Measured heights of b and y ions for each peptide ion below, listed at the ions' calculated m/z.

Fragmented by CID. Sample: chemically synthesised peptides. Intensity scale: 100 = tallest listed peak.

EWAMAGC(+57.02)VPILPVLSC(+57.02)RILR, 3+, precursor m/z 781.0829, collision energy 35
[279.1977, 1] [y4(2+)]
[288.2030, 1] [y2]
[316.1292, 2] [b2]
[359.2130, 1] [y5(2+)]
[387.1663, 4] [b3]
[401.2871, 1] [y3]
[459.2711, 1] [y7(2+)]
[518.2068, 2] [b4]
[557.3317, 4] [y9(2+)]
[557.3882, 4] [y4]
[589.2439, 5] [b5]
[613.8737, 2] [y10(2+)]
[646.2654, 3] [b6]
[670.4158, 2] [y11(2+)]
[717.4188, 3] [y5]
[718.9421, 45] [y12(2+)]
[768.4763, 19] [y13(2+)]
[804.4509, 1] [y6]
[806.2960, 2] [b7]
[848.4917, 18] [y14(2+)]
[877.0024, 100] [y15(2+)]
[905.3644, 4] [b8]
[912.5209, 71] [y16(2+)]
[917.5349, 1] [y7]
[978.0412, 11] [y17(2+)]
[1013.5598, 22] [y18(2+)]
[1016.6033, 1] [y8]
[1027.5228, 1] [b18(2+)]
[1084.0648, 1] [b19(2+)]
[1106.5994, 2] [y19(2+)]
[1113.6561, 1] [y9]
[1115.5012, 1] [b10]
[1226.7402, 1] [y10]
[1228.5853, 1] [b11]
[1325.6381, 1] [b12]
[1339.8242, 1] [y11]
[1424.7065, 1] [b13]
[1535.9454, 1] [y13]

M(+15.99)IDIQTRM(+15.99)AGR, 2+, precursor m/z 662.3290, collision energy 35
[232.1404, 1] [y2]
[261.1267, 2] [b2]
[303.1775, 2] [y3]
[303.6606, 2] [y5(2+)]
[354.1845, 1] [y6(2+)]
[376.1537, 4] [b3]
[418.2138, 1] [y7(2+)]
[450.2129, 2] [y4]
[474.7558, 100] [y8(2+)]
[489.2378, 2] [b4]
[511.2439, 1] [b8(2+)]
[532.2693, 6] [y9(2+)]
[575.2732, 3] [b10(2+)]
[588.8113, 2] [y10(2+)]
[606.3140, 3] [y5]
[617.2963, 52] [b5]
[707.3617, 1] [y6]
[718.3440, 1] [b6]
[835.4203, 1] [y7]
[874.4451, 3] [b7]
[948.5043, 1] [y8]
[1021.4805, 2] [b8]
[1063.5312, 1] [y9]
[1092.5176, 2] [b9]
[1149.5391, 4] [b10]
[1176.6154, 3] [y10]

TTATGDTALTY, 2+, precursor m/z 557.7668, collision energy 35
[182.0812, 44] [y1]
[203.1026, 4] [b2]
[274.1397, 2] [b3]
[283.1288, 64] [y2]
[375.1874, 6] [b4]
[396.2129, 17] [y3]
[432.2089, 3] [b5]
[467.2500, 85] [y4]
[547.2358, 19] [b6]
[568.2977, 21] [y5]
[648.2835, 12] [b7]
[683.3246, 6] [y6]
[719.3206, 18] [b8]
[740.3461, 6] [y7]
[832.4047, 72] [b9]
[841.3938, 6] [y8]
[912.4309, 3] [y9]
[933.4524, 100] [b10]
[1013.4786, 1] [y10]

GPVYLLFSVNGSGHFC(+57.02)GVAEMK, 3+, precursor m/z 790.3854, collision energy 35
[254.1499, 2] [b3]
[278.1533, 2] [y2]
[289.1544, 1] [y5(2+)]
[407.1959, 1] [y3]
[417.2133, 4] [b4]
[471.2146, 1] [y8(2+)]
[478.2330, 3] [y4]
[530.2973, 16] [b5]
[539.7441, 3] [y9(2+)]
[568.2548, 6] [y10(2+)]
[577.3014, 4] [y5]
[611.7708, 5] [y11(2+)]
[634.3229, 4] [y6]
[640.2816, 14] [y12(2+)]
[643.3813, 30] [b6]
[697.3030, 17] [y13(2+)]
[714.8671, 5] [b14(2+)]
[746.8372, 27] [y14(2+)]
[794.3535, 2] [y7]
[863.8875, 100] [y16(2+)]
[868.4167, 1] [b16(2+)]
[877.4818, 8] [b8]
[896.9274, 1] [b17(2+)]
[920.4294, 81] [y17(2+)]
[941.4219, 6] [y8]
[946.4616, 4] [b18(2+)]
[976.9715, 55] [y18(2+)]
[981.9802, 2] [b19(2+)]
[1078.4808, 3] [y9]
[1090.5931, 4] [b10]
[1108.0374, 11] [y20(2+)]
[1112.0217, 1] [b21(2+)]
[1135.5023, 4] [y10]
[1222.5343, 2] [y11]
[1234.6466, 2] [b12]
[1279.5558, 3] [y12]
[1291.6681, 1] [b13]
[1393.5988, 1] [y13]
[1579.6992, 1] [y15]
[1726.7676, 1] [y16]
[1839.8517, 1] [y17]

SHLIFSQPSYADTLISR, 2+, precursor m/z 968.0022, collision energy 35
[338.1823, 18] [b3]
[375.2350, 1] [y3]
[451.2664, 15] [b4]
[455.7427, 1] [b8(2+)]
[469.7507, 1] [y8(2+)]
[488.3191, 1] [y4]
[499.2587, 1] [b9(2+)]
[513.2667, 1] [y9(2+)]
[589.3668, 11] [y5]
[598.3348, 18] [b5]
[625.8224, 1] [y11(2+)]
[669.3384, 1] [y12(2+)]
[685.3668, 8] [b6]
[704.3937, 6] [y6]
[724.3463, 1] [b13(2+)]
[775.4308, 7] [y7]
[813.4254, 41] [b7]
[837.4303, 6] [b15(2+)]
[910.4781, 4] [b8]
[924.4861, 8] [y16(2+)]
[938.4942, 5] [y8]
[997.5101, 2] [b9]
[1025.5262, 3] [y9]
[1122.5790, 100] [y10]
[1160.5735, 4] [b10]
[1231.6106, 3] [b11]
[1250.6376, 11] [y11]
[1337.6696, 30] [y12]
[1346.6376, 5] [b12]
[1447.6852, 2] [b13]
[1484.7380, 27] [y13]
[1560.7693, 2] [b14]
[1597.8220, 8] [y14]
[1673.8534, 2] [b15]
[1710.9061, 5] [y15]
[1760.8854, 1] [b16]

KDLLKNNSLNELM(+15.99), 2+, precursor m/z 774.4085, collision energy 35
[244.1292, 5] [b2]
[279.1373, 8] [y2]
[357.2133, 13] [b3]
[408.1799, 2] [y3]
[457.2587, 4] [b8(2+)]
[470.2973, 13] [b4]
[522.2228, 7] [y4]
[570.8222, 8] [b10(2+)]
[596.3055, 4] [y10(2+)]
[598.3923, 11] [b5]
[635.3069, 15] [y5]
[635.3435, 15] [b11(2+)]
[652.8476, 4] [y11(2+)]
[691.8856, 100] [b12(2+)]
[710.3610, 35] [y12(2+)]
[712.4352, 9] [b6]
[722.3389, 10] [y6]
[826.4781, 9] [b7]
[836.3818, 3] [y7]
[913.5101, 14] [b8]
[950.4247, 10] [y8]
[1026.5942, 18] [b9]
[1078.5198, 24] [y9]
[1140.6372, 9] [b10]
[1191.6038, 4] [y10]
[1269.6797, 13] [b11]
[1304.6879, 6] [y11]
[1382.7638, 14] [b12]
[1419.7148, 6] [y12]

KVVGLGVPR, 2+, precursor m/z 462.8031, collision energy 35
[175.1190, 1] [y1]
[228.1707, 8] [b2]
[249.1759, 1] [b5(2+)]
[271.1765, 1] [y5(2+)]
[272.1717, 9] [y2]
[299.6872, 2] [y6(2+)]
[327.2209, 8] [b7(2+)]
[327.2391, 8] [b3]
[349.2214, 1] [y7(2+)]
[371.2401, 3] [y3]
[384.2605, 2] [b4]
[398.7556, 1] [y8(2+)]
[428.2616, 31] [y4]
[497.3446, 14] [b5]
[541.3456, 9] [y5]
[554.3661, 2] [b6]
[598.3671, 46] [y6]
[653.4344, 7] [b7]
[697.4355, 100] [y7]
[750.4872, 1] [b8]
[796.5040, 47] [y8]

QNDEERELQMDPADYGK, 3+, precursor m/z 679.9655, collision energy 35
[204.1343, 1] [y2]
[243.1088, 2] [b2]
[277.1345, 1] [y5(2+)]
[325.6609, 14] [y6(2+)]
[358.1357, 5] [b3]
[367.1976, 28] [y3]
[383.1743, 4] [y7(2+)]
[448.6945, 8] [y8(2+)]
[451.1859, 3] [b7(2+)]
[482.2245, 5] [y4]
[487.1783, 2] [b4]
[507.7280, 7] [b8(2+)]
[512.7239, 8] [y9(2+)]
[553.2617, 3] [y5]
[569.2659, 4] [y10(2+)]
[571.7573, 11] [b9(2+)]
[616.2209, 2] [b5]
[633.7872, 2] [y11(2+)]
[637.2775, 12] [b10(2+)]
[650.3144, 100] [y6]
[694.7910, 7] [b11(2+)]
[711.8377, 8] [y12(2+)]
[765.3414, 31] [y7]
[772.3220, 1] [b6]
[776.3590, 18] [y13(2+)]
[778.8359, 1] [b13(2+)]
[836.3494, 5] [b14(2+)]
[840.8803, 12] [y14(2+)]
[896.3818, 49] [y8]
[898.3938, 35] [y15(2+)]
[901.3646, 2] [b7]
[946.3918, 3] [b16(2+)]
[955.4153, 5] [y16(2+)]
[1014.4487, 3] [b8]
[1024.4404, 16] [y9]
[1137.5245, 1] [y10]
[1142.5072, 2] [b9]
[1266.5671, 1] [y11]
[1388.5747, 1] [b11]

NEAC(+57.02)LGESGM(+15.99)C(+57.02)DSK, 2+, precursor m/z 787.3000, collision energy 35
[234.1448, 2] [y2]
[244.0928, 7] [b2]
[315.1299, 13] [b3]
[349.1718, 3] [y3]
[465.1706, 1] [y8(2+)]
[475.1606, 9] [b4]
[509.2024, 11] [y4]
[550.2233, 1] [y10(2+)]
[588.2446, 16] [b5]
[630.2387, 6] [y11(2+)]
[645.2661, 4] [b6]
[656.2379, 8] [y5]
[665.7573, 31] [y12(2+)]
[713.2593, 27] [y6]
[730.2786, 3] [y13(2+)]
[774.3087, 13] [b7]
[800.2913, 45] [y7]
[861.3407, 8] [b8]
[918.3622, 2] [b9]
[929.3339, 19] [y8]
[986.3553, 100] [y9]
[1065.3976, 7] [b10]
[1099.4395, 37] [y10]
[1225.4282, 3] [b11]
[1259.4701, 31] [y11]
[1330.5072, 20] [y12]
[1340.4552, 10] [b12]
[1427.4872, 3] [b13]
[1459.5498, 1] [y13]

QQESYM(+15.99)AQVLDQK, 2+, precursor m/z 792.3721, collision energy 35
[257.1244, 16] [b2]
[275.1714, 41] [y2]
[386.1670, 4] [b3]
[390.1983, 73] [y3]
[401.2269, 1] [y7(2+)]
[473.1991, 3] [b4]
[503.2824, 100] [y4]
[556.2762, 6] [y9(2+)]
[599.7922, 11] [y10(2+)]
[602.3508, 85] [y5]
[636.2624, 4] [b5]
[664.3135, 16] [y11(2+)]
[728.3428, 10] [y12(2+)]
[730.4094, 43] [y6]
[801.4465, 64] [y7]
[854.3349, 7] [b7]
[948.4819, 67] [y8]
[982.3935, 6] [b8]
[1081.4619, 15] [b9]
[1111.5452, 33] [y9]
[1194.5459, 17] [b10]
[1198.5773, 38] [y10]
[1309.5729, 24] [b11]
[1327.6199, 24] [y11]
[1437.6315, 4] [b12]
[1455.6785, 1] [y12]

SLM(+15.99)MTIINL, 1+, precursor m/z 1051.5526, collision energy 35
[348.1588, 2] [b3]
[359.2289, 1] [y3]
[472.3130, 1] [y4]
[479.1992, 3] [b4]
[573.3607, 6] [y5]
[580.2469, 13] [b5]
[693.3310, 68] [b6]
[704.4011, 4] [y6]
[806.4150, 100] [b7]
[851.4365, 8] [y7]
[920.4580, 45] [b8]
[964.5206, 1] [y8]

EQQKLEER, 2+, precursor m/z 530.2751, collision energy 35
[175.1190, 32] [y1]
[258.1085, 47] [b2]
[304.1616, 67] [y2]
[386.1670, 8] [b3]
[433.2041, 49] [y3]
[465.7538, 34] [y7(2+)]
[546.2882, 63] [y4]
[674.3832, 100] [y5]
[756.3887, 42] [b6]
[802.4418, 26] [y6]
[885.4312, 38] [b7]
[930.5003, 11] [y7]

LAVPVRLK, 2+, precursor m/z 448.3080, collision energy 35
[147.1128, 1] [y1]
[185.1284, 25] [b2]
[258.1868, 1] [y4(2+)]
[260.1969, 1] [y2]
[284.1969, 12] [b3]
[306.7132, 17] [y5(2+)]
[318.7132, 1] [b6(2+)]
[356.2474, 41] [y6(2+)]
[375.2552, 1] [b7(2+)]
[381.2496, 1] [b4]
[391.7660, 4] [y7(2+)]
[416.2980, 1] [y3]
[480.3181, 1] [b5]
[515.3664, 2] [y4]
[612.4191, 100] [y5]
[636.4191, 1] [b6]
[711.4875, 9] [y6]
[749.5032, 1] [b7]
[782.5247, 1] [y7]

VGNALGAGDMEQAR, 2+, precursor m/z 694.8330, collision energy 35
[246.1561, 3] [y2]
[271.1401, 3] [b3]
[342.1772, 9] [b4]
[374.2146, 6] [y3]
[439.1953, 4] [y8(2+)]
[455.2613, 18] [b5]
[503.2572, 7] [y4]
[512.2827, 3] [b6]
[524.2480, 3] [y10(2+)]
[559.7666, 2] [y11(2+)]
[583.3198, 3] [b7]
[616.7880, 3] [y12(2+)]
[634.2977, 10] [y5]
[640.3413, 2] [b8]
[645.2988, 3] [y13(2+)]
[749.3246, 9] [y6]
[755.3682, 4] [b9]
[806.3461, 51] [y7]
[877.3832, 21] [y8]
[886.4088, 3] [b10]
[934.4047, 100] [y9]
[1015.4513, 3] [b11]
[1047.4888, 24] [y10]
[1118.5259, 4] [y11]
[1143.5099, 3] [b12]
[1214.5470, 3] [b13]
[1232.5688, 1] [y12]
[1289.5903, 1] [y13]